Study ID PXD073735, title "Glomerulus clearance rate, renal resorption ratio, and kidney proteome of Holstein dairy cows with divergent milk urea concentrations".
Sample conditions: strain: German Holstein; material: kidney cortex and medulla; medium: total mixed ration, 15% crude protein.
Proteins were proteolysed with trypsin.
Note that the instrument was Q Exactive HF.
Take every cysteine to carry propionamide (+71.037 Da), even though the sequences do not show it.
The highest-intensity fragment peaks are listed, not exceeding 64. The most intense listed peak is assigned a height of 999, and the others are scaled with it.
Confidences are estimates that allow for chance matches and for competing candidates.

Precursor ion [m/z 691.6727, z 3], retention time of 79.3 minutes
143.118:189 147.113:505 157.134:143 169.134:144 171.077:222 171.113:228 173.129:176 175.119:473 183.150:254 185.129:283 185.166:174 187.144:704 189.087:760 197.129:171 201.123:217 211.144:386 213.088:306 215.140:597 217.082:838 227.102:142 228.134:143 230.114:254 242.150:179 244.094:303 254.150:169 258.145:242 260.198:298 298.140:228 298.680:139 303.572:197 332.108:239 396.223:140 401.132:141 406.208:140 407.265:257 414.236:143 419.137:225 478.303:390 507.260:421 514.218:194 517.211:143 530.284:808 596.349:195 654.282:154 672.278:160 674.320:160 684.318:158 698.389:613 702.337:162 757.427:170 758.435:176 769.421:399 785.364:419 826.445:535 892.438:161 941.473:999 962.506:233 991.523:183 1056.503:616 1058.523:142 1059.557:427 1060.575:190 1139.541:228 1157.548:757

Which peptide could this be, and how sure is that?
SEDSLGLTITDN[+0.9840]GAGYAFIK
Assignment confidence: 0.99

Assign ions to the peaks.
143.118 = int. LG-CO; 147.113 = y1; 171.113 = int. LG; 173.129 = int. SL-CO; 187.144 = int. LT-CO; 189.087 = a2; 197.129 = int. LT-H2O; 201.123 = int. SL; 215.140 = int. LT; 217.082 = b2; 244.094 = int. N[+0.9840]GA; 258.145 = int. SLG; 260.198 = y2; 332.108 = b3; 401.132 = b4-H2O; 407.265 = y3; 419.137 = b4; 478.303 = y4; 514.218 = b5-H2O; 684.318 = b7-H2O; 698.389 = y6; 702.337 = b7; 769.421 = y7; 785.364 = b8-H2O; 826.445 = y8; 941.473 = y9; 1056.503 = y10; 1139.541 = y11-H2O; 1157.548 = y11

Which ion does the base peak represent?
m/z 941.473: y9, the last 9 residues (NGAGYAFIK), charge 1+.

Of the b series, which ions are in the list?
b2, b3, b4 and b7.

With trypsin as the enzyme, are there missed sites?
No, none.

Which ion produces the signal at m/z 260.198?
The ion y2 accounts for m/z 260.198: the last 2 residues (IK), charge 1+.